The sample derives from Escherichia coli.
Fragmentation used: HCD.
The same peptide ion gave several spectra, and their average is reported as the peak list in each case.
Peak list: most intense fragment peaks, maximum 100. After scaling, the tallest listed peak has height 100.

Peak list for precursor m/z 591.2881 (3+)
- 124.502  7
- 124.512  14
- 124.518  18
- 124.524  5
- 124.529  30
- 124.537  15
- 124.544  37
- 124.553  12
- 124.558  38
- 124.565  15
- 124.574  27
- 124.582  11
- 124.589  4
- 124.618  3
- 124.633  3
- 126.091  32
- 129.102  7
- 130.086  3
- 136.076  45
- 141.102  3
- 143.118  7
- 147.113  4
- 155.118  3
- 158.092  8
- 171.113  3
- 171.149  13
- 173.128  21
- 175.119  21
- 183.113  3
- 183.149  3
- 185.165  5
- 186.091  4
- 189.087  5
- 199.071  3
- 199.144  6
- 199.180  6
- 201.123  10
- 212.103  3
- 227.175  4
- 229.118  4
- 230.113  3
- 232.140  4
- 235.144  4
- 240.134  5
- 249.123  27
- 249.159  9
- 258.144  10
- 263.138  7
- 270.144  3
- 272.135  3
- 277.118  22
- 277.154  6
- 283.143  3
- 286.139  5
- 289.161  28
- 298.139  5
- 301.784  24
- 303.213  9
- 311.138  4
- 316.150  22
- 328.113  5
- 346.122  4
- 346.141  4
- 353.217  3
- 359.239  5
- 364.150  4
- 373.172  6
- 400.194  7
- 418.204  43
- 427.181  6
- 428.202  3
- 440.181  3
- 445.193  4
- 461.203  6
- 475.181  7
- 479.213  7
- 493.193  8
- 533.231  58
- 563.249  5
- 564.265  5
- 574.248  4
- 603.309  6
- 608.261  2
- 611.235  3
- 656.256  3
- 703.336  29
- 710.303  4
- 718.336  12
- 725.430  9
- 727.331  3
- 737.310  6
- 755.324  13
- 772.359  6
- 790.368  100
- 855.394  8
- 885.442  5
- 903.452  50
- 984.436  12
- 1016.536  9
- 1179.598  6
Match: FESEVYILSK[Carbamyl]DEGGR
Match probability: 99%
Mods: carbamylation on K10; Formula: C77H118N20O28; Monoisotopic mass: 1770.8424 Da
Peak labels: [(175.119, "y1"), (232.140, "y2"), (289.161, "y3"), (418.204, "y4"), (533.231, "y5"), (277.118, "b2"), (364.150, "b3"), (493.193, "b4"), (755.324, "b6"), (158.092, "y1-NH3"), (272.135, "y3-NH3"), (400.194, "y4-H2O"), (346.141, "b3-H2O"), (475.181, "b4-H2O"), (574.248, "b5-H2O"), (737.310, "b6-H2O"), (790.368, "b14-H2O^2+"), (249.123, "a2"), (727.331, "a6"), (298.139, "int. SEV-H2O"), (316.150, "int. SEV"), (328.113, "int. ESE-H2O"), (346.122, "int. ESE"), (445.193, "int. ESEV"), (479.213, "int. SEVY"), (136.076, "imm(Y)")]